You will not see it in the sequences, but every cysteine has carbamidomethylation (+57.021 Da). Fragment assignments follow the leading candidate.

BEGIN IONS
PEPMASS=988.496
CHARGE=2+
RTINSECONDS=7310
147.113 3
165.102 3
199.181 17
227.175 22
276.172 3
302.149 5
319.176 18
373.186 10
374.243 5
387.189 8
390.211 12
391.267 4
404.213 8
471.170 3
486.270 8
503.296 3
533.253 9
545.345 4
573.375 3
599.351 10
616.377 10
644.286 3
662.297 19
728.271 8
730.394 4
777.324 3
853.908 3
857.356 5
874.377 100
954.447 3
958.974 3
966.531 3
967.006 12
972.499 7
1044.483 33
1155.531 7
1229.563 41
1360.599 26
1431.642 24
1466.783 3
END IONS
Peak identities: 147.113 y1, 404.213 y3, 533.253 y4, 662.297 y5, 777.324 y6, 874.377 y7, 1044.483 y9, 1229.563 y11, 1360.599 y12, 1431.642 y13, 853.908 y15++, 545.345 b4, 616.377 b5, 387.189 y3-NH3, 644.286 y5-H2O, 857.356 y7-NH3, 599.351 b5-NH3, 730.394 b6-NH3, 972.499 b9-NH3, 276.172 internal-FK, 471.170 internal-PDEE, 728.271 internal-PDEEQE
Ranking: {"[Carbamyl]-IIFKAMGQGLPDEEQEK": "low", "IIFK[Carbamyl]AMGQGLPDEEQEK": "low"}
Source protein: Ribosomal biogenesis protein LAS1L (LAS1L, Q9Y4W2)
Neutral mass: 1974.977 Da

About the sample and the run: The sample derives from Homo sapiens. The sample: strain: LoVo. The protease used was trypsin. These are HCD spectra.